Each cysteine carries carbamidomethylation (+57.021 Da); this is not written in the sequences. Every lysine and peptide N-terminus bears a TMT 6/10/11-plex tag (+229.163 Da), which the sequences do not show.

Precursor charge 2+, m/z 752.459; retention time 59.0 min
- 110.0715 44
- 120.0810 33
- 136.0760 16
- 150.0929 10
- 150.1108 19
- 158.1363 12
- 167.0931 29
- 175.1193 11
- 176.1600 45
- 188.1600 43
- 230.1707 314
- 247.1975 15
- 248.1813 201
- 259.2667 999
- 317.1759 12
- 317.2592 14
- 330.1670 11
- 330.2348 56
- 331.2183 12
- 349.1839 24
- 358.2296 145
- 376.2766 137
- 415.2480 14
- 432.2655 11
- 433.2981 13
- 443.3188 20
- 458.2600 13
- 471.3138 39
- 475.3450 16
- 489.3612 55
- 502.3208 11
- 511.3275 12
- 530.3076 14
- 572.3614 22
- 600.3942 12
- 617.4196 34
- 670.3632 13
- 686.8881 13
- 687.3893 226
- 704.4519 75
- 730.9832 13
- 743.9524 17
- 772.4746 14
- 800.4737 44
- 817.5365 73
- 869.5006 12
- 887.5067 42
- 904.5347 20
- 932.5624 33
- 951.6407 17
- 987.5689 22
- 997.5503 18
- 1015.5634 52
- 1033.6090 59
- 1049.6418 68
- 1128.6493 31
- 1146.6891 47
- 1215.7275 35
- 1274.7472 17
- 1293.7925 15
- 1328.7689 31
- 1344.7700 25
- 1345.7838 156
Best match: QITDISQLK [0.99]
Formula: C61[13C]8H120N14[15N]2O20
Cleavages seen: 8 of 8
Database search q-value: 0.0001
From protein: Pantothenate synthetase (panC, P52998)
Position in protein: 3-11
Organism: Bacillus subtilis
Measured neutral mass: 1502.903 Da
Explained peaks: tag ion 230.1707, int(ITD) 330.1670, a1 330.2348, b1 358.2296, y1 376.2766, a2 443.3188, b2 471.3138, y2 489.3612, b3 572.3614, y3-NH3 600.3942, y3 617.4196, b4-NH3 670.3632, b4 687.3893, y4 704.4519, prec-NH3++ 743.9524, a5 772.4746, b5 800.4737, y5 817.5365, b6-H2O 869.5006, b6 887.5067, y6 932.5624, a7 987.5689, b7-H2O 997.5503, b7 1015.5634, y7 1033.6090, b8 1128.6493, y8 1146.6891

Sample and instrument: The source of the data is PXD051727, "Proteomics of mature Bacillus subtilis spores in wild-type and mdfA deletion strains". The analysed material came from Bacillus subtilis PY79. Recorded for this sample: strain: PY79; material: mature spores; extract: high pH reversed-phase peptide fraction; fraction: 5. Proteolytic enzyme: trypsin. The instrument in this experiment was Orbitrap Fusion.